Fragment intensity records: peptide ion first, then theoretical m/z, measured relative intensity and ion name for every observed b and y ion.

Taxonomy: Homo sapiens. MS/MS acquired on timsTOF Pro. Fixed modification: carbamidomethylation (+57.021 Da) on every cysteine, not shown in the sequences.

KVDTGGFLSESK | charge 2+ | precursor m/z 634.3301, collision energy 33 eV
234.145|3406 = y_2
343.198|3945 = b_3
363.187|3081 = y_3
444.245|2974 = b_4
450.219|3838 = y_4
501.267|1298 = b_5
563.304|1460 = y_5
705.357|2433 = b_7
710.372|3135 = y_6
767.393|1946 = y_7
818.441|3027 = b_8
824.415|6704 = y_8
905.473|1351 = b_9
925.463|4541 = y_9
1034.515|3621 = b_10
1040.490|5029 = y_10
1121.547|1298 = b_11
1139.558|10000 = y_11

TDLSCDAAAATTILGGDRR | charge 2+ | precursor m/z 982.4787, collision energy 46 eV
331.220|10000 = y_2
577.229|4766 = b_5
692.256|934 = b_6
763.293|6543 = b_7
988.553|1963 = y_9
1059.591|2056 = y_10
1130.628|1028 = y_11

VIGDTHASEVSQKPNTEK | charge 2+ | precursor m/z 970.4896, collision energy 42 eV
588.299|5815 = y_5
623.315|10000 = b_6
694.352|6279 = b_7
716.394|6860 = y_6
910.427|5933 = b_9
1224.585|6045 = b_12
1317.664|4534 = y_12
1352.680|2559 = b_13

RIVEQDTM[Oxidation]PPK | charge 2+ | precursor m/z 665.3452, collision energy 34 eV
244.166|8252 = y_2
341.218|10000 = y_3
369.261|4951 = b_3
488.254|4272 = y_4
498.303|6216 = b_4
589.301|6309 = y_5
626.362|3398 = b_5
741.389|7280 = b_6
842.437|5342 = b_7
989.472|6797 = b_8

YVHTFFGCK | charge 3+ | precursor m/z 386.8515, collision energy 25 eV
307.143|4187 = y_2
364.165|6377 = y_3
400.198|5376 = b_3
448.708|3062 = y_7 2+
501.246|6436 = b_4
511.233|10000 = y_4
648.314|3750 = b_5
658.302|2625 = y_5
759.349|8062 = y_6
852.404|2312 = b_7
896.408|3250 = y_7

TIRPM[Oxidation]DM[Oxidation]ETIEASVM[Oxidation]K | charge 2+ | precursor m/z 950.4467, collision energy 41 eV
294.148|2908 = y_2
371.240|2673 = b_3
393.217|3489 = y_3
480.249|6743 = y_4
551.286|4070 = y_5
730.355|10000 = b_6
1006.433|4070 = b_8
1606.745|1163 = b_14

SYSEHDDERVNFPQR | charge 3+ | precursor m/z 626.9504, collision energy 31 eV
251.103|2651 = b_2
303.178|4277 = y_2
338.135|2832 = b_3
400.230|3313 = y_3
523.281|8135 = y_8 2+
580.794|4819 = y_9 2+
604.236|1326 = b_5
638.307|5059 = y_10 2+
661.342|2529 = y_5
666.776|3193 = b_11 2+
706.837|10000 = y_11 2+
719.263|1927 = b_6
740.310|4639 = b_12 2+
760.410|1265 = y_6
771.358|4338 = y_12 2+
814.874|6807 = y_13 2+
834.290|602 = b_7
852.866|2710 = b_14 2+

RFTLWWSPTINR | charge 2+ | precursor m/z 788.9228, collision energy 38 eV
289.162|7881 = y_2
402.246|10000 = y_3
518.309|7422 = b_4
600.346|8486 = y_5
687.378|4546 = y_6
704.388|6060 = b_5
873.458|5908 = y_7
890.467|5303 = b_6
977.499|1515 = b_7
1059.537|3789 = y_8
1172.621|8032 = y_9
1175.600|6968 = b_9
1273.669|5454 = y_10
1288.684|1666 = b_10
1420.737|3333 = y_11

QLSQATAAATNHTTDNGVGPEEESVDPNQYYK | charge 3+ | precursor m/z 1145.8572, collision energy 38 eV
310.176|2734 = y_2
528.278|10000 = b_5
629.325|1733 = b_6
648.321|3799 = b_13 2+
700.362|2666 = b_7
771.400|3933 = b_8
812.394|4534 = y_6
813.379|2800 = b_16 2+
827.865|4534 = y_14 2+
842.437|2600 = b_9
877.399|3933 = y_15 2+
891.424|3799 = b_18 2+
905.910|4866 = y_16 2+
919.935|4800 = b_19 2+
927.421|5132 = y_7
962.932|5132 = y_17 2+
1026.489|2932 = y_8
1032.983|3533 = b_21 2+
1057.527|2000 = b_11
1097.504|3867 = b_22 2+
1113.521|2267 = y_9
1162.025|5532 = b_23 2+
1242.564|2267 = y_10
1368.605|3267 = y_25 2+
1454.647|1600 = y_27 2+
1490.166|5732 = y_28 2+
1597.711|1533 = y_30 2+

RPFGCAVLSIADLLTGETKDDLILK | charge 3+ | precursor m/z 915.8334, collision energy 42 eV
451.239|7012 = b_8 2+
486.365|5171 = y_4
551.297|10000 = b_10 2+
586.816|7012 = b_11 2+
644.329|7241 = b_12 2+
700.871|8047 = b_13 2+
844.514|6782 = y_7
901.471|2299 = b_8
945.562|1609 = y_8
988.503|5059 = b_9
1130.568|1149 = b_21 2+
1131.626|5288 = y_10
1187.110|5400 = b_22 2+
1243.652|5400 = b_23 2+
1345.757|8276 = y_12
1671.889|4597 = b_16

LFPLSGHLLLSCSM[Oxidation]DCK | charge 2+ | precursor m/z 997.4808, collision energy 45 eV
307.143|6743 = y_2
358.213|3147 = b_3
471.297|2472 = b_4
558.329|4495 = b_5
569.206|5059 = y_4
615.350|3933 = b_6
656.238|10000 = y_5
752.409|7979 = b_7
816.268|4382 = y_6
865.493|8091 = b_8
903.300|3708 = y_7
978.577|2810 = b_9
1016.385|7417 = y_8
1091.661|6069 = b_10
1129.469|1124 = y_9
1242.553|2360 = y_10
1687.818|5845 = b_15

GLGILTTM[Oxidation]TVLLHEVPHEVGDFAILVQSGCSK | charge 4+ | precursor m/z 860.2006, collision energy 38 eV
341.218|6572 = b_4
383.182|8999 = y_7 2+
538.229|3000 = y_5
666.288|5430 = y_6
765.356|5859 = y_7
803.433|3999 = b_8
878.440|1571 = y_8
991.524|7715 = y_9
1105.039|8145 = y_20 2+
1161.581|10000 = y_21 2+
1218.123|1571 = y_22 2+
1224.136|8145 = b_23 2+